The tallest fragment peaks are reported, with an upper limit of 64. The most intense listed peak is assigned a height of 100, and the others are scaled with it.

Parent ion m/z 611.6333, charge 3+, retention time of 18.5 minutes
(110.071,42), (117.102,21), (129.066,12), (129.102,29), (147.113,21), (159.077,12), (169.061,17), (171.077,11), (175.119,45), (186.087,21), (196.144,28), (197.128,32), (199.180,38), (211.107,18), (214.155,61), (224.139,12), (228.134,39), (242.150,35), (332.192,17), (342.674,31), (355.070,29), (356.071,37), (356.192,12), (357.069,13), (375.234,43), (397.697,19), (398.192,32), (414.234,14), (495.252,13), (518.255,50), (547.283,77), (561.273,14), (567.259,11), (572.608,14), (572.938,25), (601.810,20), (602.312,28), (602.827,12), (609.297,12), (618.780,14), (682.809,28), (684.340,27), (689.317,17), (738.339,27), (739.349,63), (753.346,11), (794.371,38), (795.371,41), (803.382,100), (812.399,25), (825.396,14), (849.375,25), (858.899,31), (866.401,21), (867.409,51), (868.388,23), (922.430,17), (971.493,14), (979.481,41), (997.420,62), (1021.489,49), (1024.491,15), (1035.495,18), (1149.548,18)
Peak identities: 175.119 y1, 375.234 y3, 547.283 y5, 684.340 y6, 342.674 y6++, 812.399 y7, 618.780 y11++, 682.809 y12++, 739.349 y13++, 803.382 y14++, 867.409 y15++, 228.134 b2, 356.192 b3, 1021.489 b9, 1149.548 b10, 795.371 y7-NH3, 397.697 y7-H2O++, 398.192 y7-NH3++, 794.371 y14-H2O++, 858.899 y15-NH3++, 211.107 b2-NH3, 214.155 internal QL-CO, 242.150 internal QL, 110.071 immonium H
Suggested sequence: VQQLQTSVDQHGDSLR plus a sodium ion in place of a proton (+21.982 Da), site not determined, good, 90%
Source protein: KRT4 protein (KRT4, A4IFP2); Species: Bos taurus; Precursor neutral mass: 1831.878 Da

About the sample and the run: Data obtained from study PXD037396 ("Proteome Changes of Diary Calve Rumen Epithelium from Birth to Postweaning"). Derived from Bos taurus. Experimental condition: strain: Holstein; material: rumen epithelium. The proteins had been digested by trypsin. Mass spectrometer: Q Exactive HF. Fragmentation method: HCD.